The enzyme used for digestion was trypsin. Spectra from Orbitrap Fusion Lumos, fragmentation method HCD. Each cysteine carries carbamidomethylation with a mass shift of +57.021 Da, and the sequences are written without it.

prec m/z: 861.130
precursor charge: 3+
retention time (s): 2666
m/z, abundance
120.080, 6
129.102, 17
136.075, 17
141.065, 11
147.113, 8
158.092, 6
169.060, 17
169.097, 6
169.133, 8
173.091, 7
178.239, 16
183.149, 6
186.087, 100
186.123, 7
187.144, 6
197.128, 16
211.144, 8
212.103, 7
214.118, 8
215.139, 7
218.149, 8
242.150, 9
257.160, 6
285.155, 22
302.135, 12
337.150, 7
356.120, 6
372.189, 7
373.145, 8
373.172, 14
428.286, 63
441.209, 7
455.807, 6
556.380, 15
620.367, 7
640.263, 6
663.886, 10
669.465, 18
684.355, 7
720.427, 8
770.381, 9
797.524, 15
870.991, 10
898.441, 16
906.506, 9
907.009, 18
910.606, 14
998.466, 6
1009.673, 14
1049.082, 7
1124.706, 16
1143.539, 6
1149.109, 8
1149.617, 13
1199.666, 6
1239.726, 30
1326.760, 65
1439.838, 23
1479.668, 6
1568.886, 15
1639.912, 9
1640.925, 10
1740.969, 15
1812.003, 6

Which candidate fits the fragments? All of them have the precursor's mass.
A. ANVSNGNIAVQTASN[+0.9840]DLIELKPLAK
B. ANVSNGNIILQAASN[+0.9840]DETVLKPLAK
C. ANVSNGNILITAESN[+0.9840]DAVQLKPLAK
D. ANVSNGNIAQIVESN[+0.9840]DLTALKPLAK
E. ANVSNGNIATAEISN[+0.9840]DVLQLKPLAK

ANVSNGNIATAEISN[+0.9840]DVLQLKPLAK, labeled E.

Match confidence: secure, 99%
Annotated peaks: 147.113 y1 +K | 218.149 y2 +A | 428.286 y4 +PL | 556.380 y5 +K | 669.465 y6 +L | 797.524 y7 +Q | 910.606 y8 +L | 455.807 y8 2+ | 1009.673 y9 +V | 1124.706 y10 +D | 1239.726 y11 +N[+0.9840] | 620.367 y11 2+ | 1326.760 y12 +S | 663.886 y12 2+ | 1439.838 y13 +I | 720.427 y13 2+ | 1568.886 y14 +E | 1639.912 y15 +A | 1740.969 y16 +T | 870.991 y16 2+ | 1812.003 y17 +A | 906.506 y17 2+ | 1149.109 y22 2+ | 186.087 b2 +AN | 285.155 b3 +V | 372.189 b4 +S | 770.381 b8 | 129.102 y1-H2O | 169.060 b2-NH3 | 640.263 b7-NH3 | 158.092 a2 | 257.160 a3 | 173.091 int. AT | 183.149 int. PL-CO | 186.123 int. NV-CO | 211.144 int. PL | 214.118 int. NV | 242.150 int. LQ | 302.135 int. TAE | 373.145 int. SNGN | 373.172 int. ATAE | 907.009 y17 2+ iso1 | 1149.617 y22 2+ iso1 | 1640.925 y15 iso1